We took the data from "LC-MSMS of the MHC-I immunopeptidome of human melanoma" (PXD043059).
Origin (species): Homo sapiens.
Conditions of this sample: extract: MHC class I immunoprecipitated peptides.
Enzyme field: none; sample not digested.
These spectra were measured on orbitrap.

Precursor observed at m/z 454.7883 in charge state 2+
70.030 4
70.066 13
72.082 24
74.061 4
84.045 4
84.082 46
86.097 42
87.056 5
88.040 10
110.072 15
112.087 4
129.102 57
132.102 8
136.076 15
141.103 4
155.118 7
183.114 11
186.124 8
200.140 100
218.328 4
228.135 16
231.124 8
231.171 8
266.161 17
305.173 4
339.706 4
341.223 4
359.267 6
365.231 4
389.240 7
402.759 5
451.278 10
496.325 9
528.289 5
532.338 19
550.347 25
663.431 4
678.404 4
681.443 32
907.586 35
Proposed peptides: {"NIGKHKVL": "secure, 99%"}
Modifications: none | Precursor error: +1.9 ppm | Explained intensity: 61% | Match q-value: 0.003 | Protein's organism: Homo sapiens
Ion assignments: 132.102 y1, 231.171 y2, 359.267 y3, 496.325 y4, 681.443 y6, 341.223 y6(2+), 228.135 b2, 678.404 b6, 339.706 b6(2+), 389.240 b7(2+), 87.056 a1, 200.140 a2, 186.124 internal GK, 266.161 internal KH, 365.231 internal HKV, 451.278 internal GKHK, 72.082 V immonium, 84.082 K-NH3 immonium, 86.097 L/I immonium, 110.072 H immonium